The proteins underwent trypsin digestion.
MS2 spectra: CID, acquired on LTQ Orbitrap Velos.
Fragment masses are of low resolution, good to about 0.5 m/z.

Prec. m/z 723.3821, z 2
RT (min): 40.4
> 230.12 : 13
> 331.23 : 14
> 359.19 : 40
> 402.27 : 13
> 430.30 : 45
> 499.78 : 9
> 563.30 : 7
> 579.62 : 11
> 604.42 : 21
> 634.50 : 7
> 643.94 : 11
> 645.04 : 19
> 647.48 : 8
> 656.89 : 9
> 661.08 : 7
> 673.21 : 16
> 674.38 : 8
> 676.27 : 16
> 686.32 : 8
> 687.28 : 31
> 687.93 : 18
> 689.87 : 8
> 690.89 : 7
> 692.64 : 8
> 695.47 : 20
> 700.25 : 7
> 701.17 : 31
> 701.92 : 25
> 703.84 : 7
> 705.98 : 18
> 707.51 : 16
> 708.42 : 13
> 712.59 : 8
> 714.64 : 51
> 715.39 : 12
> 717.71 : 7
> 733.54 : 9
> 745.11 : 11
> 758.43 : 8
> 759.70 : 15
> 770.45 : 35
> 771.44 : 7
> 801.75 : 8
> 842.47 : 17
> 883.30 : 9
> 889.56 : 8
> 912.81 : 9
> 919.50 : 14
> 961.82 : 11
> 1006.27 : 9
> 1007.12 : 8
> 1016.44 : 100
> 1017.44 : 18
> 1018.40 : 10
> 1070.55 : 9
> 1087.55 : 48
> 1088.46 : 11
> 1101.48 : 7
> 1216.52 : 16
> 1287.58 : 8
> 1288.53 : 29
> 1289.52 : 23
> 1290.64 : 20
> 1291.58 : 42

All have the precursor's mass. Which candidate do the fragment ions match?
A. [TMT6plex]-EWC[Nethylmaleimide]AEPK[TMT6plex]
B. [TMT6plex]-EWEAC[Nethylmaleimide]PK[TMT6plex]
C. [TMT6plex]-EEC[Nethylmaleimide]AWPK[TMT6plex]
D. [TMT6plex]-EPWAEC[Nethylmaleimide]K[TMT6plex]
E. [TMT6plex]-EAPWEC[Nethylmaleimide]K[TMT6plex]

E, i.e. [TMT6plex]-EAPWEC[Nethylmaleimide]K[TMT6plex]. b and y ions that find a matching peak: 4 for A, 6 for B, 3 for C, 7 for D and 9 for E.

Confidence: 0.99
Fragment annotation: y5 1016.44, prec-H2O++ 714.64, y6 1087.55, b2 430.30, b1 359.19, y2 604.42, b4-H2O 695.47, y5 iso1 1017.44, b5 842.47, y4 919.50, a1 331.23, a2 402.27, y6 iso1 1088.46, b6 1070.55, y3 733.54, y5-H2O++ 499.78